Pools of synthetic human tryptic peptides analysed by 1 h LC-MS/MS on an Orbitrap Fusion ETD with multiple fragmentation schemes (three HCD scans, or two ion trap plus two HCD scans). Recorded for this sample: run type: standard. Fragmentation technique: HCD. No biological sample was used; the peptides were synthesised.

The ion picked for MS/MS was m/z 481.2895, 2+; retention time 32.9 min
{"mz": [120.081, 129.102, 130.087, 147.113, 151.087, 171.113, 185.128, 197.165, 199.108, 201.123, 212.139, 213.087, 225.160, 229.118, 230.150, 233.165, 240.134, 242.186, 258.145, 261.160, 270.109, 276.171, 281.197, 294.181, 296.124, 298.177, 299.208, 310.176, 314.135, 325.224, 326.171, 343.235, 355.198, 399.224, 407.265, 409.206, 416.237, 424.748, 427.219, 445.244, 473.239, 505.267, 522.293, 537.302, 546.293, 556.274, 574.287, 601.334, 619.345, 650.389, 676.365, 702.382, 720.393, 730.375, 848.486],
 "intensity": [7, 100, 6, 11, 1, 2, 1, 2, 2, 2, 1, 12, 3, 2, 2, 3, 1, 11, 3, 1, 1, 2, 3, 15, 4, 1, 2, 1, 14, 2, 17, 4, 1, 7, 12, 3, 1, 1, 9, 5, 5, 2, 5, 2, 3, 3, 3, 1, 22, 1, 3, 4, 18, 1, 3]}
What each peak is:
147.113 → y1+ +K
294.181 → y2+ +F
407.265 → y3+ +L
522.293 → y4+ +D
619.345 → y5+ +P
310.176 → y5++
720.393 → y6+ +T
848.486 → y7+ +K
424.748 → y7++
242.186 → b2+ +LK
343.235 → b3+ +T
129.102 → y1-H2O+
130.087 → y1-NH3+
276.171 → y2-H2O+
505.267 → y4-NH3+
601.334 → y5-H2O+
702.382 → y6-H2O+
416.237 → y7-NH3++
225.160 → b2-NH3+
325.224 → b3-H2O+
537.302 → b5-H2O+
650.389 → b6-H2O+
296.124 → int(TPD-H2O)
314.135 → int(TPD)
326.171 → int(PDL)
427.219 → int(TPDL)
473.239 → int(PDLF)
120.081 → immonium F
Matches:
1. LKTPDLFK - very high
Modifications: none
Formula: C46H76N10O12
Calculated mass: 960.5644 Da
Mass error: +0.0 ppm
Cleavages seen: 7 of 7
Neutral mass: 960.564 Da